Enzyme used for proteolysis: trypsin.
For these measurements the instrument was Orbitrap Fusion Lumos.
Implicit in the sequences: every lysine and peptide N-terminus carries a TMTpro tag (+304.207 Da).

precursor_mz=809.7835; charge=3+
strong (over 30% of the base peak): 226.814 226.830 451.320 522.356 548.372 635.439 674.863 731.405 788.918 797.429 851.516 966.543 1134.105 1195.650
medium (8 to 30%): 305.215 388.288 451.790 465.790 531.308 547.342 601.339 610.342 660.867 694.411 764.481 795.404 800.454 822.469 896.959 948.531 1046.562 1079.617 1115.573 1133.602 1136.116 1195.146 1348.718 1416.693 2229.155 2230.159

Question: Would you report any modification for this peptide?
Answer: Reportable modification: yes; deamidation on N12.

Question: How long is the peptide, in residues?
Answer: The peptide has 17 residues.

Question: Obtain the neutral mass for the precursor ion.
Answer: Taking the proton mass 1.00728 off the m/z and then multiplying by 3 gives 2426.329 Da.

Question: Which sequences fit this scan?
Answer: RGELGIMGTELN(deam)SELAK
Match probability: 99%

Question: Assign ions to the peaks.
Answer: y1 = 451.320 | y2 = 522.356 | y3 = 635.439 | y4 = 764.481 | y5 = 851.516 | y6 = 966.543 | y7 = 1079.617 | b6^2+ = 465.790 | b7^2+ = 531.308 | b9^2+ = 610.342 | b10 = 1348.718 | b10^2+ = 674.863 | b11^2+ = 731.405 | b12^2+ = 788.918 | b14^2+ = 896.959 | y6-H2O = 948.531 | b5-NH3 = 800.454 | b9-H2O^2+ = 601.339 | tag ion = 305.215

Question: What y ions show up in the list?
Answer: y1, y2, y3, y4, y5, y6 and y7.

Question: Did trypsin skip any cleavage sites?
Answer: Yes, 1; the enzyme did not cut after R1.